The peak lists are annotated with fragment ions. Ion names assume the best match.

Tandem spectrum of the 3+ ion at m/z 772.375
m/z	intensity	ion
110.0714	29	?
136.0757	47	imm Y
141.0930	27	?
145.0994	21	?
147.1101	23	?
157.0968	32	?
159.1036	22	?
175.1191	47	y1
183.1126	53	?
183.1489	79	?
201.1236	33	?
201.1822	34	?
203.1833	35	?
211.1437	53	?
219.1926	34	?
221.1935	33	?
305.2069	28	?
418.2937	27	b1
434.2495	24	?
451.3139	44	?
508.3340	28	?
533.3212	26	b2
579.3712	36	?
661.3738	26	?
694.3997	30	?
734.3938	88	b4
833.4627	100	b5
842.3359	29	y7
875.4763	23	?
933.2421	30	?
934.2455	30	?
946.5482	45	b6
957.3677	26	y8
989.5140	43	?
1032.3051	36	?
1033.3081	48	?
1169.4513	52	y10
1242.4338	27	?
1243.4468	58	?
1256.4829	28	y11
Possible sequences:
#1 (+304.21)-LDSNVILSPDDYAC(+57.02)SEGR | 0.99
Modifications: an iTRAQ 8-plex tag on the N-terminus and carbamidomethylation on C14 | Cleavages seen: 10 of 17 | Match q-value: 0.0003 | Source protein: Uncharacterized protein (C7M84_002122, A0A3R7N7C0) | Residues: 146-163 | Precursor neutral mass: 2314.103 Da | Residues the ladder does not order: S3-N4, P9-D10, Y12-G17

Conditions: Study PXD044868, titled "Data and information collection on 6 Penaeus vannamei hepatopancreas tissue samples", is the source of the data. Organism(s): Penaeus vannamei. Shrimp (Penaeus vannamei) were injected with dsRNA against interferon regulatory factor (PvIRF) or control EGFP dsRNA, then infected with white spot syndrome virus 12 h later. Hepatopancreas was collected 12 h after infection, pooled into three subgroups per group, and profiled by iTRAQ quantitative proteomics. The sample: material: hepatopancreas; treatment: white spot syndrome virus infection; time: 12 h post infection. The protease used was trypsin. The data come from Q Exactive HF.